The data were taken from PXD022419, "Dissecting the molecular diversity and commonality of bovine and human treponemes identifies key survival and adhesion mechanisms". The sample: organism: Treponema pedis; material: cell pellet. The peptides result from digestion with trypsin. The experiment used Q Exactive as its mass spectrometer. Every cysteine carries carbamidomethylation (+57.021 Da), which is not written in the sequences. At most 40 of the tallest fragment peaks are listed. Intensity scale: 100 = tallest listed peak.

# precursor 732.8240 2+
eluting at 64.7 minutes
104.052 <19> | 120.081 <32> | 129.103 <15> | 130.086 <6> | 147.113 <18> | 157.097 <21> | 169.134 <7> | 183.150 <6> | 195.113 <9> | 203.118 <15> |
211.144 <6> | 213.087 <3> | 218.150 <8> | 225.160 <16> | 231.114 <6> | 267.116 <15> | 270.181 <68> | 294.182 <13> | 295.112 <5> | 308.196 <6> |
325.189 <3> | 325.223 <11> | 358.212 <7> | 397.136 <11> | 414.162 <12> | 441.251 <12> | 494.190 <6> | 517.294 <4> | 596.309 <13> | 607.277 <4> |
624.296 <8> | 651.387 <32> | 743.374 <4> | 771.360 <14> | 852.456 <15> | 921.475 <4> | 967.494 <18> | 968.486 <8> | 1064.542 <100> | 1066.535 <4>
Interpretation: M[Oxidation]FEDDFFADLAK
ID confidence: 90%
Mods: oxidation on M1
Calculated monoisotopic mass: 1463.6279 Da
Precursor mass error: +3.8 ppm
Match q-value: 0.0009
Observed mass: 1463.633 Da
Residues the ladder does not order: M1-F2, E3-F7, A8-L10
Assignments: y1 = 147.113 | y2 = 218.150 | y5 = 517.294 | b2 = 295.112 | y1-18 = 129.103 | y1-17 = 130.086 | b2-64 = 231.114 | a2 = 267.116 | immonium M = 104.052 | immonium F = 120.081